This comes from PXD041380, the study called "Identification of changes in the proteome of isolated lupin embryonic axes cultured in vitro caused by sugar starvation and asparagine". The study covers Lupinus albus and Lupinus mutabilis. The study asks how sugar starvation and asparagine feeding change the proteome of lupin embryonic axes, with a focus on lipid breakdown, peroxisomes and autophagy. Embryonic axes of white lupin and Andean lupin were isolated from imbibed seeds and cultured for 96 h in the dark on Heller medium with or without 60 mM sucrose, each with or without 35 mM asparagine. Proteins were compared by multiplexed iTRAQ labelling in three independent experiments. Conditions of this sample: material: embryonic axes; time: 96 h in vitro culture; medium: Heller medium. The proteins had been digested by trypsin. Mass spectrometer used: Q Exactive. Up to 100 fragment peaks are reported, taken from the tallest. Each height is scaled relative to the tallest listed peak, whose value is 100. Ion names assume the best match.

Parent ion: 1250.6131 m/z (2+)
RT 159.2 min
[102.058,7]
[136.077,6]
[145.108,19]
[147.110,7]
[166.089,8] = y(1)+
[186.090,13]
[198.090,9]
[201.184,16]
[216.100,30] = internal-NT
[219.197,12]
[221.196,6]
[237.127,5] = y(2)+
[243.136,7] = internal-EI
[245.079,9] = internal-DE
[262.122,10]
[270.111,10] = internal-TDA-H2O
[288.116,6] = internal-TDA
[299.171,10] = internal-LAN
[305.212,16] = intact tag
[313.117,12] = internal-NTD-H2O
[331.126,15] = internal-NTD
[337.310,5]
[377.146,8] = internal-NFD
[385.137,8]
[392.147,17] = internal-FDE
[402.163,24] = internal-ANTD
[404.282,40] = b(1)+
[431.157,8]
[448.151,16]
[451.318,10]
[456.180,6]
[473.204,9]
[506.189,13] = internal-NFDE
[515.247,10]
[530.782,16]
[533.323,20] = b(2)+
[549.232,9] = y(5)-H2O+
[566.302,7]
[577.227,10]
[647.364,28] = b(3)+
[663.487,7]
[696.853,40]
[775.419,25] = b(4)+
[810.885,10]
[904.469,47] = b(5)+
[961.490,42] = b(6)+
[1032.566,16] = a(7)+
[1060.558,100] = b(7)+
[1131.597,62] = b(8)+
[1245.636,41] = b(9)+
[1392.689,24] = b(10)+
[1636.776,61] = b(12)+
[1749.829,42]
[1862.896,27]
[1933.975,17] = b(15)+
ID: (+304.21)-VENQEGVANFDEILANTDAF
Probability: 0.99
Competing matches: none found
Chemical formula: C102[13C]7H166N27[15N]O39; Precursor mass error: +1.8 ppm; Intensity explained: 68%; Bond coverage: 14 of 19; Precursor neutral mass: 2499.212 Da